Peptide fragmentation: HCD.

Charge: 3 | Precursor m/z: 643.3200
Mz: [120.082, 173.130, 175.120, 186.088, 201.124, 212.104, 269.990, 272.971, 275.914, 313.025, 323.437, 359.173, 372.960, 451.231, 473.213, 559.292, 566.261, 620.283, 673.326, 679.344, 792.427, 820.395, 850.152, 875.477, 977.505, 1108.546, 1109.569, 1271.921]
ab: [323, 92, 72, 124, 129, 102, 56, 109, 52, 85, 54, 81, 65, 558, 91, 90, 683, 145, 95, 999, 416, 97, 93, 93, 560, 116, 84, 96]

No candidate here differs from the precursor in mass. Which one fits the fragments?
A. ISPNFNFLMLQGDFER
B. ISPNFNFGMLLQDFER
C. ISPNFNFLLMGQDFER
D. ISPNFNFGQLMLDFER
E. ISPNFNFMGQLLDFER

E. Looking at matched b and y ions, we get 8 for A, 8 for B, 8 for C, 9 for D and 11 for E.

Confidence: very strong
Annotation:
- 120.082: immonium F
- 173.130: a2
- 175.120: y1
- 186.088: int(GQ)
- 201.124: b2
- 212.104: int(PN)
- 359.173: int(PNF)
- 451.231: y3
- 473.213: int(PNFN)
- 559.292: b5
- 566.261: y4
- 620.283: int(PNFNF)
- 673.326: b6
- 679.344: y5
- 792.427: y6
- 820.395: b7
- 977.505: y8
- 1108.546: y9